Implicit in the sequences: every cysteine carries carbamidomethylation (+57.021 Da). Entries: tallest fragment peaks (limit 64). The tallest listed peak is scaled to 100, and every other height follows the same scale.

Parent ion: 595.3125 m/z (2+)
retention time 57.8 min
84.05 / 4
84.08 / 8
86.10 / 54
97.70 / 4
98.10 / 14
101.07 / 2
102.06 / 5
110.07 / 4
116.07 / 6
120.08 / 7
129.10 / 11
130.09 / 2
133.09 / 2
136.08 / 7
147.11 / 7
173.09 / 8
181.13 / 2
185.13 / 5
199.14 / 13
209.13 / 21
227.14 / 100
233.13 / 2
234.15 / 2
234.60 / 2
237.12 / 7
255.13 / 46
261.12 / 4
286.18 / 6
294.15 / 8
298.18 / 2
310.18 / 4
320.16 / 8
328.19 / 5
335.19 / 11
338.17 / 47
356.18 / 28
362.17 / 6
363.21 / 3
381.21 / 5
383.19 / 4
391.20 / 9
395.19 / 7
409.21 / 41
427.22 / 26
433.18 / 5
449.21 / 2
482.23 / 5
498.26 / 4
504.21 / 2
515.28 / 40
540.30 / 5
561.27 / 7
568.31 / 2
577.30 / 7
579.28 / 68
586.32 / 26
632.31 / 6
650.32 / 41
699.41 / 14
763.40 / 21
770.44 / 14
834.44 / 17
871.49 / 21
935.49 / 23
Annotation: y1 +K = 147.11 | y2 +M(ox) = 294.15 | y3 +T = 395.19 | y4 +S = 482.23 | y5 +P = 579.28 | y6 +A = 650.32 | y7 +L = 763.40 | y8 +A = 834.44 | y9 +T = 935.49 | b2 +(+26)-EV = 255.13 | b3 +T = 356.18 | b4 +A = 427.22 | b5 +L = 540.30 | y1-H2O = 129.10 | y1-NH3 = 130.09 | y5-CH4SO = 515.28 | y5-H2O = 561.27 | y6-CH4SO = 586.32 | y6-H2O = 632.31 | y7-CH4SO = 699.41 | y8-CH4SO = 770.44 | y9-CH4SO = 871.49 | b2-H2O = 237.12 | b3-H2O = 338.17 | b4-H2O = 409.21 | a2 = 227.14 | a3 = 328.19 | internal TA = 173.09 | internal AL = 185.13 | internal TAL = 286.18 | internal PSTM(ox) = 433.18 | imm(E-H2O) = 84.05 | imm(K-NH3) = 84.08 | imm(L/I) = 86.10 | imm(E) = 102.06
Best match: (+26)-EVTALAPSTM(ox)K (highly likely, 85%); alternatively anything else (less likely, 15%)
Error: +3.7 ppm
Matched intensity: 82%
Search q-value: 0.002
Source protein: Actin, cytoplasmic 1 (Actb, Q3UBP6)
Residues: 316-326

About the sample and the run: Species listed for the study: Homo sapiens and Mus musculus. Sample conditions: material: cortex; genotype: wild type; treatment: immunoprecipitation with anti-CUL3; time: adult; extract: immunoprecipitate. The proteins had been digested by trypsin. MS instrument: Q Exactive | fragmentation: HCD.